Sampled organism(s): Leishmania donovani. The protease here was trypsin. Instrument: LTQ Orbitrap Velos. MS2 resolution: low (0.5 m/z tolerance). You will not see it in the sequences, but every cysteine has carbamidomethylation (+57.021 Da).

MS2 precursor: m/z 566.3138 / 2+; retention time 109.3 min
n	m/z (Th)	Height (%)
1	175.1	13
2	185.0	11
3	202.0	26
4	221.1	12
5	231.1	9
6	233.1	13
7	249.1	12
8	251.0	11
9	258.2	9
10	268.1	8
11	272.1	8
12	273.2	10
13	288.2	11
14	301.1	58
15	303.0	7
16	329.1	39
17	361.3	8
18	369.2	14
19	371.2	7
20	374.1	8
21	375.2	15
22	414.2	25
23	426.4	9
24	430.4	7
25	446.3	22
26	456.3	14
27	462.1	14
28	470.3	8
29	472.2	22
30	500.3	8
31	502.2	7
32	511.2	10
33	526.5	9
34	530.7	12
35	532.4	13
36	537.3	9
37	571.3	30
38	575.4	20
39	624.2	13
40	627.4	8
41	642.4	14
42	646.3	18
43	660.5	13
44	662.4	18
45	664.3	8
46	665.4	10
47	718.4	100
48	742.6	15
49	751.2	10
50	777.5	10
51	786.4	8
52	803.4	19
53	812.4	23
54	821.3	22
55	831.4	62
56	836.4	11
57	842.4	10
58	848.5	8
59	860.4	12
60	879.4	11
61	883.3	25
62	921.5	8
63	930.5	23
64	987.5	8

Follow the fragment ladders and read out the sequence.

The precursor m/z of 566.3138 at charge 2+ translates to a neutral mass of 1130.613 Da.

From the C-terminus, the y series, with water plus one proton (19.018) as its origin:
y1 175.1: +156.1 = R
y2 272.1: +97.0 = P
y3 329.1: +57.0 = G
y(n) 472.2: +143.1 = an open gap
y(n) 571.3: +99.1 = V
y(n) 718.4: +147.1 = F
y(n) 831.4: +113.0 = L/I
y(n) 930.5: +99.1 = V
Final y -> MH+: 201.1 = a gap that could be N + S

Reading the b ions from the N-terminus, with a proton (1.007) as the start:
b2 202.0: +201.0 = a gap that could be N + S
b3 301.1: +99.1 = V
b4 414.2: +113.1 = L/I
b6 660.5: +246.3 = a gap that could be D + M, or F + V, or M(+15.99) + V
b(n) 803.4: +142.9 = an open gap
b(n) 860.4: +57.0 = G
The last b ion falls 253.2 short of MH+ minus water, which corresponds to a gap that could be P + R

Result: [201.0]VLFV[142.9]GPR, incomplete where a mass is shown. Leu and Ile weigh the same, so both are written L.

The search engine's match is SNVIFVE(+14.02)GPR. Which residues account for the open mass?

201.0 = SN (calculated 201.075)
142.9 = E(+14.02) (calculated 143.058)
Whole peptide: calculated 1130.608 Da, measured 1130.613.

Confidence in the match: probable
What each peak is:
y1: 175.1
b2-NH3: 185.0
b2: 202.0
y2: 272.1
a3: 273.2
b3: 301.1
y3: 329.1
b4: 414.2
y4: 472.2
y5: 571.3
b6-H2O: 642.4
b6: 660.5
y6: 718.4
b7-NH3: 786.4
b7: 803.4
y7: 831.4
b8-H2O: 842.4
b8: 860.4
y8: 930.5